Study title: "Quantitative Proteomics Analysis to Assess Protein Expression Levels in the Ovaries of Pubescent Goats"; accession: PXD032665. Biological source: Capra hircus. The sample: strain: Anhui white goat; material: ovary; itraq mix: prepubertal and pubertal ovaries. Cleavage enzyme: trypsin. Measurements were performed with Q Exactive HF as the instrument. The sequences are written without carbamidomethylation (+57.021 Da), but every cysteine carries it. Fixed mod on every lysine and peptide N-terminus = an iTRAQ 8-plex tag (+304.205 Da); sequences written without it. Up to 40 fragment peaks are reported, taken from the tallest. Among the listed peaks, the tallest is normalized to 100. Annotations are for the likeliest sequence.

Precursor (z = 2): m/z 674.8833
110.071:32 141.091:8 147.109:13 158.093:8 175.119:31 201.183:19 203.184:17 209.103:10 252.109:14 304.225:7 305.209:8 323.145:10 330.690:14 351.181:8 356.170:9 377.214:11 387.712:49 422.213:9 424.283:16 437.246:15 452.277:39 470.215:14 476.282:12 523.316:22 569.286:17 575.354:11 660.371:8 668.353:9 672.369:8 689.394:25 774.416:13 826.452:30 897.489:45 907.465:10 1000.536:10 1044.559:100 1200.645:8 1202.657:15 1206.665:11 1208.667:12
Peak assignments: {"175.119": "y_1+ +R", "377.214": "y_3+ +TT", "476.282": "y_4+ +V", "575.354": "y_5+ +V", "689.394": "y_6+ +N", "826.452": "y_7+ +H", "897.489": "y_8+ +A", "452.277": "b_1+ +F", "523.316": "b_2+ +A", "660.371": "b_3+ +H", "774.416": "b_4+ +N", "387.712": "b_4++", "437.246": "b_5++ +V", "158.093": "y_1-NH3+", "672.369": "y_6-NH3+", "424.283": "a_1+", "209.103": "int(AH)", "252.109": "int(HN)", "323.145": "int(AHN)", "422.213": "int(AHNV)", "110.071": "immonium H"}
Possible identities:
  FAHNVVTTR: firm, 99%
Theoretical neutral mass: 1347.7566 Da; Precursor mass error: -3.4 ppm; Intensity explained: 57%; Bond coverage: 7 of 8; Measured neutral mass: 1347.752 Da; Order taken from the database: none